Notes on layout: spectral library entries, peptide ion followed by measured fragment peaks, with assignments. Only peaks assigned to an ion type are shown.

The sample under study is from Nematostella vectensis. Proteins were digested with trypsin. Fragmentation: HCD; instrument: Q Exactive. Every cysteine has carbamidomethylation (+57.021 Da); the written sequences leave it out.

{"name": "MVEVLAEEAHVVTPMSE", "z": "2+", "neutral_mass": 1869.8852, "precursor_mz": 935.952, "mz": [148.061,203.122,217.083,231.118,235.092,316.133,360.159,366.132,463.188,564.233,572.312,1109.533,1208.595,1299.599,1307.668,1390.717,1394.659,1408.737,1412.656], "intensity": [7,23,7,28,30,21,36,10,100,37,7,23,33,6,39,39,7,36,7], "assignment": ["y1","a2","y2-H2O","b2","y2","int(PMS)","b3","y3","y4","y5","b5","b10","b11","y12","b12","b13-H2O","y13-H2O","b13","y13"]}
Match confidence: high, 99%

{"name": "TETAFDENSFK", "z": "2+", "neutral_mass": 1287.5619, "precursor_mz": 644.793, "mz": [102.056,120.081,129.103,130.086,145.098,147.114,155.082,173.093,203.103,213.087,231.098,294.181,314.136,332.148,381.214,385.173,443.705,495.258,520.742,624.297,635.779,739.328,886.396,957.433,1058.484], "intensity": [3,24,11,3,16,7,3,12,100,7,79,6,19,19,8,10,2,15,3,16,2,30,50,32,53], "assignment": ["imm(E)","imm(F)","y1-H2O","y1-NH3","int(TA-CO)","y1","int(TA-H2O)","int(TA)","a2","b2-H2O","b2","y2","b3-H2O","b3","y3","b4-H2O","y7²⁺","y4","y9-H2O²⁺","y5","p-H2O²⁺","y6","y7","y8","y9"]}
Match confidence: high, 99%

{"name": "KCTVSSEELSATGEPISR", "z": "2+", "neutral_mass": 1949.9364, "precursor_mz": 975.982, "mz": [175.120,244.075,262.087,262.151,271.124,272.108,289.134,343.146,361.154,375.231,390.181,448.186,454.281,471.239,472.229,472.289,489.251,558.273,576.286,658.354,663.316,759.404,792.358,830.437,911.919,917.472,966.971,1030.553,1034.481,1121.521,1159.600,1192.543,1288.636,1293.620,1375.677,1462.705,1561.778,1662.822,1776.842,1822.868], "intensity": [25,5,6,19,17,25,44,21,18,3,19,4,5,5,10,95,33,6,9,43,7,55,20,34,4,70,37,38,21,15,28,7,21,7,48,100,23,51,7,29], "assignment": ["y1","int(CT-H2O)","int(CT)","y2","b2-H2O","b2-NH3","b2","int(CTV-H2O)","int(CTV)","y3","b3","int(CTVS)","y4-H2O","b4-H2O","b4-NH3","y4","b4","b5-H2O","b5","y6","b6","y7","b7","y8","y17²⁺","y9","p-H2O²⁺","y10","b9","b10","y11","b11","y12","b12","y13","y14","y15","y16","b17","y17"]}
Match confidence: high, 99%

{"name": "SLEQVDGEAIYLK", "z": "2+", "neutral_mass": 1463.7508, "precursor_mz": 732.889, "mz": [101.072,102.056,129.103,130.087,136.076,147.113,157.134,173.129,183.114,185.129,187.072,200.140,201.124,215.140,228.134,230.114,240.099,243.135,249.160,258.109,260.197,277.155,312.156,330.168,339.168,343.163,357.177,371.193,373.137,423.261,440.215,458.227,536.345,557.294,559.304,607.386,736.424,793.448,908.474,1007.549,1135.601,1264.647], "intensity": [8,13,22,9,29,19,7,100,9,6,3,8,60,11,6,3,35,7,5,33,12,3,6,15,3,3,3,9,11,37,3,16,8,7,9,11,5,24,68,42,17,16], "assignment": ["imm(Q)","imm(E)","y1-H2O","y1-NH3","imm(Y)","y1","int(AI-CO)","a2","b2-H2O","int(AI)","int(GE)","int(QV-CO)","b2","int(LE-CO)","int(QV)","int(EQ-CO)","int(EQ-H2O)","int(LE)","int(IY-CO)","int(EQ)","y2","int(IY)","b3-H2O","b3","int(EQV-H2O)","int(QVD)","int(EQV)","int(LEQ)","int(DGEA)","y3","b4-H2O","b4","y4","b5","y10-H2O²⁺","y5","y6","y7","y8","y9","y10","y11"]}
Match confidence: high, 99%

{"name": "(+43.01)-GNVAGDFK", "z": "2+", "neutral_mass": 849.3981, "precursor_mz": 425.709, "mz": [72.082,73.041,84.082,87.056,88.040,101.035,120.081,129.103,130.086,147.113,215.078,228.136,244.094,286.151,294.182,297.122,314.147,466.231,537.267,636.334], "intensity": [84,5,54,33,79,26,100,67,5,37,64,28,16,21,80,6,18,49,85,17], "assignment": ["imm(V)","a1","imm(K-NH3)","imm(N)","imm(D)","b1","imm(F)","y1-H2O","y1-NH3","y1","b2","int(VAG)","int(AGD)","a3","y2","b3-NH3","b3","y4","y5","y6"]}
Match confidence: fairly high, 85%